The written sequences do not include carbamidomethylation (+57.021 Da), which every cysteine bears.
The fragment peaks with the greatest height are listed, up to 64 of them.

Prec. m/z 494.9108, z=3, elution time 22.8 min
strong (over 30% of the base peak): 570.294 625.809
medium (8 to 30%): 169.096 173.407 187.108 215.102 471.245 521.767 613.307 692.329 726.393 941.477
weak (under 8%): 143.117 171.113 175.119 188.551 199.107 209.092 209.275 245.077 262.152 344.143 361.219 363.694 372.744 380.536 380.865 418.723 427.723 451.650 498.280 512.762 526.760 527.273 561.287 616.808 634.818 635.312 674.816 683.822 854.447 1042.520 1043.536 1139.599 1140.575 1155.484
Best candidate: VDEPTSQLDHVSR, 99%
Modifications: none
Molecular formula: C61H99N19O24
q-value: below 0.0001
Protein match: Lipoprotein-releasing system ATP-binding protein LolD (lolD, A0A0D8FTW8)
Organism: Ferrimicrobium acidiphilum
Neutral mass: 1481.711 Da
Cleavage: one end was not made by the enzyme
Labelled peaks: y1 175.119, y2 262.152, y3 361.219, y4 498.280, y5 613.307, y6 726.393, y6++ 363.694, y7 854.447, y7++ 427.723, y8 941.477, y8++ 471.245, y9 1042.520, y9++ 521.767, y10 1139.599, y10++ 570.294, y11++ 634.818, y12++ 692.329, b2 215.102, b3 344.143, y7-H2O++ 418.723, y9-H2O++ 512.762, y10-H2O++ 561.287, y11-H2O++ 625.809, y12-NH3++ 683.822, a2 187.108, PT-CO internal 171.113, PT internal 199.107, DE internal 245.077

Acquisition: Origin (species): Ferrimicrobium acidiphilum DSM 19497. Protein cleavage by trypsin. The spectra come from Orbitrap Fusion, and fragmentation was by HCD.